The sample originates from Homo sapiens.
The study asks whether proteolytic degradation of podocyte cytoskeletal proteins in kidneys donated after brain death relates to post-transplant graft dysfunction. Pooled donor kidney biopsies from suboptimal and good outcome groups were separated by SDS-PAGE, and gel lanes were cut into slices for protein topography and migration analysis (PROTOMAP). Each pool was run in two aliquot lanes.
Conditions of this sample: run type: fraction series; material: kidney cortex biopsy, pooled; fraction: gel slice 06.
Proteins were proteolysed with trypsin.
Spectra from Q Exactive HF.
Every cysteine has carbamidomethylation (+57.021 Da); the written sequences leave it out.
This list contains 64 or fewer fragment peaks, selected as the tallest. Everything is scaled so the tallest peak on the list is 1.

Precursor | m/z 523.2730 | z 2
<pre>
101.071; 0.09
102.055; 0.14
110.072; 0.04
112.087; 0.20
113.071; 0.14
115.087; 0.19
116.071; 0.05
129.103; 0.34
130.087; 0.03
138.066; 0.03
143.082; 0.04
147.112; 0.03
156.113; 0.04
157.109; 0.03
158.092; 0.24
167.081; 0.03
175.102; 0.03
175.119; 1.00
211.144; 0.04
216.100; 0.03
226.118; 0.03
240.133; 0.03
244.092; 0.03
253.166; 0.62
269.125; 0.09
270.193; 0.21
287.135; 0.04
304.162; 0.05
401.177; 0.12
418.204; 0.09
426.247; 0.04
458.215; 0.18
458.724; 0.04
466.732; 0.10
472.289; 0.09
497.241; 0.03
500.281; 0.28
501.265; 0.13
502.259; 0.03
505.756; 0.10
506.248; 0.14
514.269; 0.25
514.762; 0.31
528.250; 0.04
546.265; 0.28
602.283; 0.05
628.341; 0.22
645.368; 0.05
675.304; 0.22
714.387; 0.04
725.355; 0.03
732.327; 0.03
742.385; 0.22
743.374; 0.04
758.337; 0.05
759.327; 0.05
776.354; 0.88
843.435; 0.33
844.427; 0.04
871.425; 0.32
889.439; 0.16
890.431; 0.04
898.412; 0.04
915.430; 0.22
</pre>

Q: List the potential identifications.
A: LRTEQNER, probability 0.99

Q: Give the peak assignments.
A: {"y1": 175.119, "y6": 776.354, "b2-NH3": 253.166, "a7": 843.435, "b7": 871.425, "parent-NH3^2": 514.762, "b4": 500.281, "y4": 546.265, "parent-H2O^2": 514.269, "y1-NH3": 158.092, "b6": 742.385, "b5": 628.341, "y7-NH3": 915.430, "y5": 675.304, "b2": 270.193, "immonium R-NH3": 112.087, "y7-NH3^2": 458.215, "immonium E": 102.055, "y3-NH3": 401.177, "y7^2": 466.732, "y3": 418.204, "immonium Q": 101.071, "a4": 472.289, "y6-H2O": 758.337, "y2": 304.162, "y6-NH3": 759.327, "y4-H2O": 528.250, "a6": 714.387, "y2-NH3": 287.135, "int(NE-CO)": 216.100, "y1-H2O": 157.109, "int(NE)": 244.092, "b6-NH3": 725.355}